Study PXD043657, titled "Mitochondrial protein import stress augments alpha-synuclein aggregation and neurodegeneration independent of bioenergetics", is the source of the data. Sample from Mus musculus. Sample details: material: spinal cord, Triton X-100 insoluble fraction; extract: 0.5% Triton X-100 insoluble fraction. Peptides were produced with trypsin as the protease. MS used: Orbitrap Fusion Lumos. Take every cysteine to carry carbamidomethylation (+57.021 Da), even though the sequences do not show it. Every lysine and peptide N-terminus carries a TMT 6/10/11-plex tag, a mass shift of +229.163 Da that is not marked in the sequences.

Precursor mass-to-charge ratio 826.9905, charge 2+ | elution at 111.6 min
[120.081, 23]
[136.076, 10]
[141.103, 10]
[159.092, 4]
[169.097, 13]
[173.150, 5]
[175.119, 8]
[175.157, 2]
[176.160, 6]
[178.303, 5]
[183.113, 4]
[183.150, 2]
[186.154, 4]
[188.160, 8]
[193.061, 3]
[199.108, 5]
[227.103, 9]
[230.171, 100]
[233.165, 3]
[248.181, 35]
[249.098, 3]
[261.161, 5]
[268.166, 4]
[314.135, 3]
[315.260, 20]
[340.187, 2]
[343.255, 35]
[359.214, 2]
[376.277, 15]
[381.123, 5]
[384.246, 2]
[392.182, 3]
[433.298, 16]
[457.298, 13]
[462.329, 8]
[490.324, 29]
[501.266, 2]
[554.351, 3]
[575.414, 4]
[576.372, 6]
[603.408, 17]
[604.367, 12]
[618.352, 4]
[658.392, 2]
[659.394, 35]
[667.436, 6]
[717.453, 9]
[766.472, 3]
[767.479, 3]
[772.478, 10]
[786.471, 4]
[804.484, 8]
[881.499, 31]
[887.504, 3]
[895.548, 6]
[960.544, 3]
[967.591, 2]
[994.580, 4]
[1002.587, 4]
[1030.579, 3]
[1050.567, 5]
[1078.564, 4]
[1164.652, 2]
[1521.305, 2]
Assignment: LFLYDLPEGK - confident
Elemental formula: C74[13C]8H127N13[15N]2O20
Calculated monoisotopic mass: 1651.9591 Da
Precursor error: +4.4 ppm
Share of listed intensity explained: 63%
From protein: Serine/threonine-protein kinase MRCK beta (Cdc42bpb, Q7TT50)
Residues: 1127-1136
Precursor neutral mass: 1651.966 Da
Stretches of unproven order: P7-E8
Matched peaks: [(120.081, "imm. F"), (136.076, "imm. Y"), (199.108, "internal PE-CO"), (227.103, "internal PE"), (230.171, "cleaved tag"), (233.165, "internal FL-CO"), (261.161, "internal FL"), (315.260, "a1"), (340.187, "internal LPE"), (343.255, "b1"), (376.277, "y1"), (392.182, "internal LYD"), (433.298, "y2"), (462.329, "a2"), (490.324, "b2"), (575.414, "a3"), (603.408, "b3"), (659.394, "y4"), (766.472, "b4"), (772.478, "y5"), (881.499, "b5"), (887.504, "y6"), (994.580, "b6"), (1050.567, "y7")]